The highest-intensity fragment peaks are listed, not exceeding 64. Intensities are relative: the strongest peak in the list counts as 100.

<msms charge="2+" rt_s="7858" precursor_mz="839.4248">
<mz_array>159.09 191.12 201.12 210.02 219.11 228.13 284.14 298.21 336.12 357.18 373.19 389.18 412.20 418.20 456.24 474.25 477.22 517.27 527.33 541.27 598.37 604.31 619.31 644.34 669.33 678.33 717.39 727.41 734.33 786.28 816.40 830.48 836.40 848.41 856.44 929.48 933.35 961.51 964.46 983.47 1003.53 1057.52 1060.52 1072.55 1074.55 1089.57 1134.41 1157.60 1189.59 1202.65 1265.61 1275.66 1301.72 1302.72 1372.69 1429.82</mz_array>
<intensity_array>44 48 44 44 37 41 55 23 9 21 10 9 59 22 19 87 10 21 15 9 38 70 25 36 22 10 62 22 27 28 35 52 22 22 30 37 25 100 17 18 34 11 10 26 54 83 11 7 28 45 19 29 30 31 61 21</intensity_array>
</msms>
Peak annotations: 418.20 = y4+; 517.27 = y5+; 604.31 = y6+; 717.39 = y7+; 830.48 = y8+; 961.51 = y9+; 1089.57 = y10+; 1275.66 = y11+; 1372.69 = y12+; 1074.55 = b9+; 1072.55 = y10-NH3+; 1057.52 = b9-NH3+; 373.19 = internal QML; 412.20 = internal PWQ; 159.09 = Imm-W
Top candidate: GTFPWQMLLSVEGGR (confident, 99%)
Mods: none
Theoretical neutral mass: 1676.8345 Da
Precursor mass error: +0.3 ppm
Intensity explained: 39%
Bond coverage: 9 of 14
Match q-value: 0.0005
Stretches of unproven order: G1-F3, E12-R15

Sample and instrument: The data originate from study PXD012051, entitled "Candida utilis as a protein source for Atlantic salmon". Sample organism: Salmo salar. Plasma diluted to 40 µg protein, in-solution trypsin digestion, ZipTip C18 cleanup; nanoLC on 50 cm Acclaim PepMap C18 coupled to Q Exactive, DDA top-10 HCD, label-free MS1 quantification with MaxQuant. Experimental condition: material: blood plasma. Proteins were digested with trypsin. Mass spectrometer: Q Exactive.